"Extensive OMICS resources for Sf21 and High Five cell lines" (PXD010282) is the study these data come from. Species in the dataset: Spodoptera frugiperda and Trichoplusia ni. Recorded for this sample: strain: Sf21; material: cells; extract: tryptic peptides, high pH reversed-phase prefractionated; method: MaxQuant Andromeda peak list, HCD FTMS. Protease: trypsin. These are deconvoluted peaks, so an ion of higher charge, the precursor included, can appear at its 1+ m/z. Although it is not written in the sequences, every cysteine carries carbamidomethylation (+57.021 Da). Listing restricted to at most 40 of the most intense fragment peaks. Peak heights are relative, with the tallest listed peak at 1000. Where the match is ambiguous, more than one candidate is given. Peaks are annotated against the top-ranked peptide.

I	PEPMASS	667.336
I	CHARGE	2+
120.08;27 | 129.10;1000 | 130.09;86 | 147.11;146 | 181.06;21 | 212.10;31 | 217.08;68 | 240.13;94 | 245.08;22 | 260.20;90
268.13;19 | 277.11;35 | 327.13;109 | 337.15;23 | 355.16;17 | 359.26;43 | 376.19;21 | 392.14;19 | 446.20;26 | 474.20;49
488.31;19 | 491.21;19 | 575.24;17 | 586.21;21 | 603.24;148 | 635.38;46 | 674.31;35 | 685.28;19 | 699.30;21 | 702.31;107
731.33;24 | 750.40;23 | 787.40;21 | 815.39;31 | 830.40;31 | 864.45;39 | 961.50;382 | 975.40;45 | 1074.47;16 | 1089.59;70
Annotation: y1 +K 147.11; y2 +L 260.20; y3 +V 359.26; y4 +E 488.31; y5 +F 635.38; y6 +D 750.40; y7 +N 864.45; y8 +P 961.50; y9 +K 1089.59; b2 +DE 245.08; b6 699.30; b8 +FE 975.40; b9 +V 1074.47; y1-H2O 129.10; y1-NH3 130.09; b3-H2O 355.16; a2 217.08; internal PND 327.13; internal FEV 376.19; internal DFE 392.14; internal PNDF 474.20; internal DFEV 491.21; internal PNDFE 603.24; internal PNDFEV 702.31; immonium F 120.08
Peptide call: DEKPNDFEVLK (firm)
Modifications: none
Chemical formula: C59H92N14O21
Explained intensity: 85%
Cleavages seen: 9 of 10
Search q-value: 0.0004
Measured neutral mass: 1332.657 Da
Stretches of unproven order: D1-E2